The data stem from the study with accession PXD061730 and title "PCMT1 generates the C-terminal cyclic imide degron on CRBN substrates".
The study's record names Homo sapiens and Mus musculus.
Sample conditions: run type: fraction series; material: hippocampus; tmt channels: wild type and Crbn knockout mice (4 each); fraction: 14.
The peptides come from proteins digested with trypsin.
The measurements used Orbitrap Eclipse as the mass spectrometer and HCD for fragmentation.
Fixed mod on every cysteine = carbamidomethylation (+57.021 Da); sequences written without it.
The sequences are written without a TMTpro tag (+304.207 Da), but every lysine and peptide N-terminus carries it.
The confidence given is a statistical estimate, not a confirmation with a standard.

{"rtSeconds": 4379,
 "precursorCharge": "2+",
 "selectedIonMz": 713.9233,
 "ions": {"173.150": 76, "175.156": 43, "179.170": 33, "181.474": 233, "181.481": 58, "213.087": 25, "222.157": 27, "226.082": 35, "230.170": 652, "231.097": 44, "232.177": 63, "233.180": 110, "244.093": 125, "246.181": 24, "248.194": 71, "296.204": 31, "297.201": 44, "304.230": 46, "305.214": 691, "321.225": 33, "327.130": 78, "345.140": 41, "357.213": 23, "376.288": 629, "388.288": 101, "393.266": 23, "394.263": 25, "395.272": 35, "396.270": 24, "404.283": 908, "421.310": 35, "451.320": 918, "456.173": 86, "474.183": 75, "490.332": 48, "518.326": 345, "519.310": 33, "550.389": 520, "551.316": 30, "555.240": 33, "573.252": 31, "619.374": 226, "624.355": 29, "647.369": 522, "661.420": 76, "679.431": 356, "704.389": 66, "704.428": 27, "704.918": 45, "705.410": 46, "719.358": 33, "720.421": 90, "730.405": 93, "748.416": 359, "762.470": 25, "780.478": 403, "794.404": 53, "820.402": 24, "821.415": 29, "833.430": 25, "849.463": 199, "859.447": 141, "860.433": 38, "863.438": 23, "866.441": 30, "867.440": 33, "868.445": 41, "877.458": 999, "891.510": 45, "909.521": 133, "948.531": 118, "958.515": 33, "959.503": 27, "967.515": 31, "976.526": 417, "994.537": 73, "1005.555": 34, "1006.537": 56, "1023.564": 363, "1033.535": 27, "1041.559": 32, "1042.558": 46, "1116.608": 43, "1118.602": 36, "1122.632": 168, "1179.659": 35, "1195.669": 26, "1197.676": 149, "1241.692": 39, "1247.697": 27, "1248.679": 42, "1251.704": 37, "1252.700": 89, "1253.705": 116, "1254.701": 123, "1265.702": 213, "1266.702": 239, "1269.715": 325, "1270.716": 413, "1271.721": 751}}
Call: VNETEVK (prob. 0.99)
Formula: C50[13C]14H109N11[15N]4O20; Mass error: -0.3 ppm; Share of listed intensity explained: 63%; Bonds covered: 6 of 6; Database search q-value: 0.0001; Protein match: Microtubule-associated protein 2 (Map2, P20357); Location: 1111-1117; Order taken from the database: none
Matched peaks: 213.09 -> internal ET-H2O, 226.08 -> internal NE-H2O, 231.10 -> internal ET, 244.09 -> internal NE, 305.21 -> whole tag, 327.13 -> internal NET-H2O, 345.14 -> internal NET, 376.29 -> a1, 404.28 -> b1, 451.32 -> y1, 474.18 -> internal NETE, 490.33 -> a2, 518.33 -> b2, 550.39 -> y2, 619.37 -> a3, 647.37 -> b3, 661.42 -> y3-H2O, 679.43 -> y3, 704.92 -> prec-H2O(2+), 705.41 -> prec-NH3(2+), 720.42 -> a4, 730.41 -> b4-H2O, 748.42 -> b4, 762.47 -> y4-H2O, 780.48 -> y4, 849.46 -> a5, 859.45 -> b5-H2O, 860.43 -> b5-NH3, 877.46 -> b5, 891.51 -> y5-H2O, 909.52 -> y5, 948.53 -> a6, 958.52 -> b6-H2O, 959.50 -> b6-NH3, 976.53 -> b6, 1005.56 -> y6-H2O, 1006.54 -> y6-NH3, 1023.56 -> y6